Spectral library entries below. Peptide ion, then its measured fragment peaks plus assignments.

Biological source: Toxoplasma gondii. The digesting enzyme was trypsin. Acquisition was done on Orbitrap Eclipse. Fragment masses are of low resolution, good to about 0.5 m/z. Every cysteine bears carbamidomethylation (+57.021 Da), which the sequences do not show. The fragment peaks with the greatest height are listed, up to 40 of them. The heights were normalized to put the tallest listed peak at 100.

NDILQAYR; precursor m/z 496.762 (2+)
-----
[84.01,8]
[86.05,51] (imm L/I)
[87.04,12]
[88.04,10]
[120.06,12]
[129.09,8]
[175.10,15] (y1)
[184.04,9]
[185.08,8]
[199.28,5]
[201.14,6]
[202.09,15] (a2)
[230.09,48] (b2)
[272.26,6]
[291.18,8]
[325.43,7]
[326.18,7] (b3-NH3)
[338.36,7] (y2)
[341.26,7]
[343.22,33] (b3)
[344.18,7]
[364.31,10]
[391.41,6]
[409.26,25] (y3)
[410.30,10]
[519.32,8] (y4-H2O)
[520.25,9] (y4-NH3)
[537.33,59] (y4)
[538.35,17] (y4 M+1)
[557.36,9]
[562.33,6]
[650.44,100] (y5)
[651.41,38] (y5 M+1)
[675.44,7]
[763.56,36] (y6)
[764.53,17] (y6 M+1)
[878.61,12] (y7)
[879.56,8] (y7 M+1)
[888.62,16]
[889.64,10]
-----
Chance of being right: 99%

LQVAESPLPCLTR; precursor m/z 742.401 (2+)
-----
[101.08,47]
[120.11,48]
[129.08,72]
[131.23,51]
[175.21,93] (y1)
[242.14,74]
[413.27,46]
[491.77,44]
[503.21,42]
[541.40,51] (b5)
[579.87,62]
[646.22,43]
[657.47,42]
[661.20,42]
[665.51,44]
[681.42,48]
[697.49,47]
[708.33,54]
[728.35,46]
[736.38,79]
[748.21,46]
[754.62,64]
[755.43,52]
[774.16,48]
[782.06,52]
[804.80,72]
[819.33,44]
[824.61,56]
[834.26,44]
[836.54,46]
[840.84,50]
[856.64,100] (y7)
[857.76,53] (y7 M+1)
[867.52,45]
[870.12,44]
[932.46,51]
[943.68,97] (y8)
[1072.77,47] (y9)
[1242.83,65] (y11)
[1243.76,44] (y11 M+1)
-----
Chance of being right: 99%

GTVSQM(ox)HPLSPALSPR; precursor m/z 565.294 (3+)
-----
[120.10,41]
[129.11,15]
[136.16,19]
[147.12,21]
[175.11,26] (y1)
[183.11,13]
[283.23,19]
[284.16,14]
[298.23,17]
[389.19,12]
[436.26,11]
[464.34,15]
[472.29,12] (y4)
[482.17,15]
[499.28,15]
[500.36,100]
[501.36,19]
[508.36,15]
[513.26,12]
[556.51,92]
[611.31,11] (y11^2+)
[613.44,33]
[614.45,16]
[627.38,25]
[640.47,11] (y6)
[687.12,19]
[719.15,40] (y13^2+)
[727.34,12] (y7)
[728.54,14]
[740.46,15]
[768.60,13] (y14^2+)
[795.42,16]
[815.51,13]
[818.51,12]
[869.57,16]
[892.54,12]
[930.57,28]
[931.61,11]
[937.62,27] (y9)
[938.59,16] (y9 M+1)
-----
Chance of being right: 99%